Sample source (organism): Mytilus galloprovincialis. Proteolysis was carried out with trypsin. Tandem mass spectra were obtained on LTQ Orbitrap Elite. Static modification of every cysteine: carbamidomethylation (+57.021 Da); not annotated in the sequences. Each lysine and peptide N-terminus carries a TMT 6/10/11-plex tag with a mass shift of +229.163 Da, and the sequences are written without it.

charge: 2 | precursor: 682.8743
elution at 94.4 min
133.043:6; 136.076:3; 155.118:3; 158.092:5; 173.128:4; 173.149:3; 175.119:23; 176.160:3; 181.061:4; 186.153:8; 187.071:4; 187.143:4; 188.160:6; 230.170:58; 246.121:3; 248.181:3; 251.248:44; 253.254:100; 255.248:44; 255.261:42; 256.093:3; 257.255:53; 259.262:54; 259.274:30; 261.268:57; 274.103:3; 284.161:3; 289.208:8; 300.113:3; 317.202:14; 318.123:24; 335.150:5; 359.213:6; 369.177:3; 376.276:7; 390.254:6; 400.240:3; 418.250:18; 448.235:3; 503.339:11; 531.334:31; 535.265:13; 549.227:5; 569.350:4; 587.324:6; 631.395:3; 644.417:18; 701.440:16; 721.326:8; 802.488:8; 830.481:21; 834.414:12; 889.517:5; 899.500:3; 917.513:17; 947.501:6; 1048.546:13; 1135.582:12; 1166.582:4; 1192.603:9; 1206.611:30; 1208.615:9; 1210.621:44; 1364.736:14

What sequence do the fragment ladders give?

The precursor m/z of 682.8743 at charge 2+ translates to a neutral mass of 1363.734 Da.

y-ion series, C-terminus onward, starting at 19.018 (water plus a proton):
y1 175.119: +156.101 = R
y2 335.150: +160.031 = C(+57.02)
y3 448.235: +113.085 = L/I
y4 535.265: +87.030 = S
y? 721.326: +186.061 = possibly W, or A + D, or E + G
y? 834.414: +113.088 = L/I
y? 947.501: +113.087 = L/I
y? 1048.546: +101.045 = T
Spacing between the final y ion and MH+: 316.20 = S with the terminal +229.16

b series | from N-terminus | start H+ (1.007):
b1 317.202: +316.195 = S with the terminal +229.16
b2 418.250: +101.048 = T
b3 531.334: +113.084 = L/I
b4 644.417: +113.083 = L/I
b5 701.440: +57.023 = G
b6 830.481: +129.041 = E
b7 917.513: +87.032 = S
Remainder from the last b ion to MH+ minus water: 429.22 = residues not identified by this step

The match is STIIGESICR (calculated mass 1363.733 Da). Note that the steps do not separate L from I.

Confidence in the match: 0.99
Fragment ions: 133.04 (imm C(cam)), 158.09 (y1-NH3), 175.12 (y1), 230.17 (cleaved tag), 256.09 (int GES-H2O), 274.10 (int GES), 289.21 (a1), 317.20 (b1), 318.12 (y2-NH3), 335.15 (y2), 390.25 (a2), 400.24 (b2-H2O), 418.25 (b2), 448.24 (y3), 503.34 (a3), 531.33 (b3), 535.27 (y4), 644.42 (b4), 701.44 (b5), 721.33 (y6), 802.49 (a6), 830.48 (b6), 834.41 (y7), 889.52 (a7), 899.50 (b7-H2O), 917.51 (b7), 947.50 (y8), 1048.55 (y9), 1364.74 (p)